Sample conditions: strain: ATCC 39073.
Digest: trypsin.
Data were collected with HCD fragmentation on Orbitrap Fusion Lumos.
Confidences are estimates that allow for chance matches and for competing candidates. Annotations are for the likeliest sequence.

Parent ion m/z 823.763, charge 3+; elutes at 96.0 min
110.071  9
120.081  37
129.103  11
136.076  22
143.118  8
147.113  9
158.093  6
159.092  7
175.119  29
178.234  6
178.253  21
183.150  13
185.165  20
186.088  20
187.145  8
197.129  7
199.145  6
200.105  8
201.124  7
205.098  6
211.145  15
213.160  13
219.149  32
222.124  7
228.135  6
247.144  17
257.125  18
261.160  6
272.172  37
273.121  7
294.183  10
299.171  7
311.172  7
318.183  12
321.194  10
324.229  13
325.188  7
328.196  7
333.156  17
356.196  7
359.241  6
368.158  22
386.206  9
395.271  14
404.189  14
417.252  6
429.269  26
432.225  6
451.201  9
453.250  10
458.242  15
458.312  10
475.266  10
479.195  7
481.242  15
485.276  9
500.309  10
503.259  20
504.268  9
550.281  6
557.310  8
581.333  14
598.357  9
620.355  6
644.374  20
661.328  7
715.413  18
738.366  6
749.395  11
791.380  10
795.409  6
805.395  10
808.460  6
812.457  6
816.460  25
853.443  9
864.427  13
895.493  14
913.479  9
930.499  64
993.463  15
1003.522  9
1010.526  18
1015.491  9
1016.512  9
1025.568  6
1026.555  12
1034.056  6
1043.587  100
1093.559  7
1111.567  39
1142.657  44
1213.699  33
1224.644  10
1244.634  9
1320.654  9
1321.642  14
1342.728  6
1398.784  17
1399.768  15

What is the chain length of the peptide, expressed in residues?
Residues: 24.

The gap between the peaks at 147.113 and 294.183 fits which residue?
The spacing of 147.070 matches phenylalanine (F), whose residue mass is 147.068.

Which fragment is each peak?
147.113 (y1); 294.183 (y2); 197.129 (y3(2+)); 581.333 (y5); 808.460 (y7); 895.493 (y8); 1010.526 (y9); 1111.567 (y10); 1224.644 (y11); 213.160 (b2); 485.276 (b5); 598.357 (b6); 812.457 (b8); 129.103 (y1-H2O); 1093.559 (y10-H2O); 185.165 (a2); 120.081 (F immonium)

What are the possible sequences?
LVSGQLVDSSGTTITDSNISTVFK (0.99)